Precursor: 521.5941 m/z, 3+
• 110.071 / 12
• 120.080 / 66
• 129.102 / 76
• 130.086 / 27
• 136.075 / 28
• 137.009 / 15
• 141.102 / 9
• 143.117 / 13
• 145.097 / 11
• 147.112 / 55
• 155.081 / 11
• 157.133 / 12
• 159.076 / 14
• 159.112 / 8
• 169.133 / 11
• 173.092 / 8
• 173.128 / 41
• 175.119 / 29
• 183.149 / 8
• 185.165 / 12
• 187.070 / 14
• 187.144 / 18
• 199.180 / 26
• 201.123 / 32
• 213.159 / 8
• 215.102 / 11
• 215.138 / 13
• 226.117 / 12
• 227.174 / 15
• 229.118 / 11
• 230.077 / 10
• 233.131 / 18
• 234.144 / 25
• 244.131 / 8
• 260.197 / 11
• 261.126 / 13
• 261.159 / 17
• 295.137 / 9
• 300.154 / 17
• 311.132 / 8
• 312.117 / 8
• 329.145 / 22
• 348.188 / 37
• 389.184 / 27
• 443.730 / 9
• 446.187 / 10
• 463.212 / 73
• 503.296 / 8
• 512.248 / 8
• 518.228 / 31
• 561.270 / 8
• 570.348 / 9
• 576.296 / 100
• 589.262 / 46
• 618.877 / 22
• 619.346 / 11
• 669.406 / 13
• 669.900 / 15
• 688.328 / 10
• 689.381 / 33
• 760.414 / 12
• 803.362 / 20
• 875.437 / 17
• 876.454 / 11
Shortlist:
- M(+15.99)IQEAVDALIDNSK, 99%
Modified residues: oxidation on M1; Molecular formula: C65H111N17O25S; Error: -3.4 ppm; Matched intensity: 62%; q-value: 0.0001
Identified fragments: {"147.112": "y1", "234.144": "y2", "348.188": "y3", "463.212": "y4", "576.296": "y5", "689.381": "y6", "760.414": "y7", "875.437": "y8", "261.126": "b2", "389.184": "b3", "518.228": "b4", "589.262": "b5", "688.328": "b6", "803.362": "b7", "129.102": "y1-H2O", "130.086": "y1-NH3", "446.187": "y4-NH3", "233.131": "a2", "561.270": "a5", "159.076": "int. DA-CO", "187.070": "int. DA", "199.180": "int. LI-CO", "201.123": "int. ID-CO", "215.102": "int. VD", "227.174": "int. LI", "229.118": "int. ID", "230.077": "int. DN", "300.154": "int. EAV", "311.132": "int. QEA-H2O", "329.145": "int. QEA"}

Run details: Protein cleavage by trypsin. Fragmentation was carried out by HCD, with Orbitrap Exploris 480 as the instrument.